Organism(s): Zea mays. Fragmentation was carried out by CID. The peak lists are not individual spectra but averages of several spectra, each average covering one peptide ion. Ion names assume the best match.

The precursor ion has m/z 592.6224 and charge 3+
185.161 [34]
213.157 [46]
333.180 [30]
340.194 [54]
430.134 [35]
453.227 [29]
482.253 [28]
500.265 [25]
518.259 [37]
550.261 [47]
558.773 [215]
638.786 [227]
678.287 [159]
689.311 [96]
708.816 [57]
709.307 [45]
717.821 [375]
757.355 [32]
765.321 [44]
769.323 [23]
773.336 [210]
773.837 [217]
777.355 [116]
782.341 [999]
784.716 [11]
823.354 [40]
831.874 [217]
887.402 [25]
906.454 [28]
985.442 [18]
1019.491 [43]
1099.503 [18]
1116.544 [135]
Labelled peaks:
782.341,y14++
717.821,y13++
638.786,y11++
773.837,y14-H2O++ iso1
831.874,y15++
558.773,y10++
773.336,y14-H2O++
678.287,y6
1116.544,y10
777.355,y7
689.311,y12++
708.816,y13-H2O++
340.194,internal-PNK
550.261,y10-NH3++
213.157,b2
709.307,y13-NH3++
1019.491,y9
823.354,y15-NH3++
518.259,y5
185.161,a2
333.180,y3
453.227,y8++
482.253,b5-H2O
500.265,b5
Ranked matches:
  LVEGTC[Carbamidomethyl]PNKVC[Carbamidomethyl]NASAR, probability 0.99
Chemical formula: C71H122N24O25S2; Calculated monoisotopic mass: 1774.8454 Da; Share of listed intensity explained: 94%; Bonds covered: 12 of 15; Order not shown by the fragments: N12-A13, S14-R16